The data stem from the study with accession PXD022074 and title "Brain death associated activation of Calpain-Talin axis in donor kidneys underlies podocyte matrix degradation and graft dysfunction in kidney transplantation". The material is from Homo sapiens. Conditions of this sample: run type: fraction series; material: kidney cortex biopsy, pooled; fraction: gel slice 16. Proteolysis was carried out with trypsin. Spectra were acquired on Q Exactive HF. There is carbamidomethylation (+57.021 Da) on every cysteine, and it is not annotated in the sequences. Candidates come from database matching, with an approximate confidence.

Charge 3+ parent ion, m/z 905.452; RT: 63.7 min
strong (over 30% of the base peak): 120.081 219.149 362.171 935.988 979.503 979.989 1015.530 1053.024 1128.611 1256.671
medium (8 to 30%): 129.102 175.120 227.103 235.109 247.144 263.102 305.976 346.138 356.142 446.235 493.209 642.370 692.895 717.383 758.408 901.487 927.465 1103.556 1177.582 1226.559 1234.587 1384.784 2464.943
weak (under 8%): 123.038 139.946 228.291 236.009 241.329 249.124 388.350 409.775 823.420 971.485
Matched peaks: y_1 +R at 175.120; y_5 at 717.383; y_7 +AL at 901.487; y_8 +N at 1015.530; y_9 +L at 1128.611; y_10 +Q at 1256.671; y_11 +K at 1384.784; y_11++ at 692.895; y_12++ +M at 758.408; y_15++ +PEE at 935.988; y_16++ +S at 979.503; y_17++ +F at 1053.024; y_18++ +T at 1103.556; y_20++ +DF at 1234.587; b_2 +VF at 247.144; b_3 +D at 362.171; b_20++ at 1177.582; y_15-NH3++ at 927.465; a_2 at 219.149; PE internal at 227.103; FS internal at 235.109; FT internal at 249.124; FD internal at 263.102; immonium F at 120.081
Candidate: VFDFTFSPEEMKQLNALNKNWR
Assignment confidence: near certain
Could also be: none
Mods: none | Molecular formula: C124H184N32O35S | Explained intensity: 77% | Bond coverage: 15 of 21 | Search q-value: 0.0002 | Source protein: Aldo-keto reductase family 1 member A1 (AKR1A1, P14550) | Protein positions: 276-297 | Organism: Homo sapiens | Order not fixed by the main ion series: V1-F2, P8-E10, A16-L17, N18-N20